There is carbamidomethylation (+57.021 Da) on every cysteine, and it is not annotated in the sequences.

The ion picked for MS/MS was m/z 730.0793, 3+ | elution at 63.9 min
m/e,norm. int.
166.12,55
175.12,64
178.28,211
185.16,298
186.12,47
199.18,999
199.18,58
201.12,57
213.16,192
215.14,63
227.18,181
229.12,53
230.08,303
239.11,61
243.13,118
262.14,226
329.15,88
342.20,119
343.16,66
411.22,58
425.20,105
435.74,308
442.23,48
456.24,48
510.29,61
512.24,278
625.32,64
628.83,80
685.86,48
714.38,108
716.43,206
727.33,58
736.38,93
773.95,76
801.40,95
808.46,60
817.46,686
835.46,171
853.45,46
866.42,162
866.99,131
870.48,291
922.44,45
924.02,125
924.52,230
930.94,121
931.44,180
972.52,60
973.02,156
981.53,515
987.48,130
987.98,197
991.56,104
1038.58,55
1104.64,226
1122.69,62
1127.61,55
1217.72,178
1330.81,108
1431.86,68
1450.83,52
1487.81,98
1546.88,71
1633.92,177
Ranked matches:
#1 LIDNVSDTLILRPLISYDK, 99%
Precursor error: +0.5 ppm
Bonds covered: 16 of 18
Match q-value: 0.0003
Source protein: tRNA sulfurtransferase (thiI, Q8XE74)
Residues: 303-321
Taxon: Escherichia coli
Measured neutral mass: 2187.216 Da
Order not fixed by the main ion series: D18-K19
Labelled peaks: 262.14 (y2) | 425.20 (y3) | 512.24 (y4) | 625.32 (y5) | 835.46 (y7) | 991.56 (y8) | 1104.64 (y9) | 1217.72 (y10) | 1330.81 (y11) | 1431.86 (y12) | 716.43 (y12^2+) | 1546.88 (y13) | 773.95 (y13^2+) | 1633.92 (y14) | 817.46 (y14^2+) | 866.99 (y15^2+) | 924.02 (y16^2+) | 981.53 (y17^2+) | 227.18 (b2) | 342.20 (b3) | 456.24 (b4) | 1450.83 (b13) | 808.46 (y14-H2O^2+) | 972.52 (y17-H2O^2+) | 973.02 (y17-NH3^2+) | 199.18 (a2) | 201.12 (int. IS) | 215.14 (int. TL) | 229.12 (int. ID) | 230.08 (int. DN) | 329.15 (int. DNV) | 343.16 (int. IDN) | 442.23 (int. IDNV) | 924.52 (y16^2+ iso1)

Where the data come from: Sample organism: Escherichia coli. The protease here was trypsin. Instrument used: Orbitrap Fusion Lumos.